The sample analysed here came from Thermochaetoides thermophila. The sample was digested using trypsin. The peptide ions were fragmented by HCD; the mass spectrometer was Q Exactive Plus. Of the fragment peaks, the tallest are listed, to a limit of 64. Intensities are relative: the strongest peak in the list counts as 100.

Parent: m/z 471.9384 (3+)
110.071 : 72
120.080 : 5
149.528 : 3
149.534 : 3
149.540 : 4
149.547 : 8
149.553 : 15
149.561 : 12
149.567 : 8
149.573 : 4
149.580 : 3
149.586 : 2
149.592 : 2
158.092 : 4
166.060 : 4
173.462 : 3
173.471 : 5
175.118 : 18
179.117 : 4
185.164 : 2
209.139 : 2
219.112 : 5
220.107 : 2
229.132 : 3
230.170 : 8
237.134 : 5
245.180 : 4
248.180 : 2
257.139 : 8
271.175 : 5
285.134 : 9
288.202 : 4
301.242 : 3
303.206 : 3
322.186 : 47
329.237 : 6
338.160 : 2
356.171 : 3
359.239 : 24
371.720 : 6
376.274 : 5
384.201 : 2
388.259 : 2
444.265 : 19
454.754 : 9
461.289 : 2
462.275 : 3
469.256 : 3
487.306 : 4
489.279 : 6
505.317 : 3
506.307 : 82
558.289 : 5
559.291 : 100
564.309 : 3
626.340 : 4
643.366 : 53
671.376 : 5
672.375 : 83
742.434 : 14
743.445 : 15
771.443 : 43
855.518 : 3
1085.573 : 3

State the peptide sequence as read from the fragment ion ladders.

The precursor m/z of 471.9384 at charge 3+ translates to a neutral mass of 1412.793 Da.

y series, C-terminal residue first, counted from water plus a proton (19.018):
y1 175.118: +156.100 = R
y2 288.202: +113.084 = L/I
y3 359.239: +71.037 = A
y4 506.307: +147.068 = F
y5 643.366: +137.059 = H
y6 742.434: +99.068 = V
y7 855.518: +113.084 = L/I
y9 1085.573: +230.055 = a mass that would fit D + D
MH+ minus the last y ion: 328.23 = V with the terminal +229.16

Reading from the N-terminal end, the b series starts at a proton (1.007):
b1 329.237: +328.230 = V with the terminal +229.16
b2 444.265: +115.028 = D
b3 559.291: +115.026 = D
b4 672.375: +113.084 = L/I
b5 771.443: +99.068 = V

The sequence assigned to this spectrum is [TMT6plex]-VDDLVHFALR, and its computed mass is 1412.798 Da. Telling L from I takes more than these masses.

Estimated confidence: firm
Peak annotations:
- imm. H, 110.071
- imm. F, 120.080
- y1-NH3, 158.092
- y1, 175.118
- internal VH-CO, 209.139
- internal FA, 219.112
- cleaved tag, 230.170
- internal VH, 237.134
- internal HF-CO, 257.139
- y2-NH3, 271.175
- internal HF, 285.134
- y2, 288.202
- a1, 301.242
- y5²⁺, 322.186
- b1, 329.237
- internal HFA, 356.171
- y3, 359.239
- y6²⁺, 371.720
- internal VHF, 384.201
- b2, 444.265
- b6²⁺, 454.754
- internal HFAL, 469.256
- y4-NH3, 489.279
- y4, 506.307
- b3, 559.291
- y5-NH3, 626.340
- y5, 643.366
- b4, 672.375
- y6, 742.434
- a5, 743.445
- b5, 771.443
- y7, 855.518
- y9, 1085.573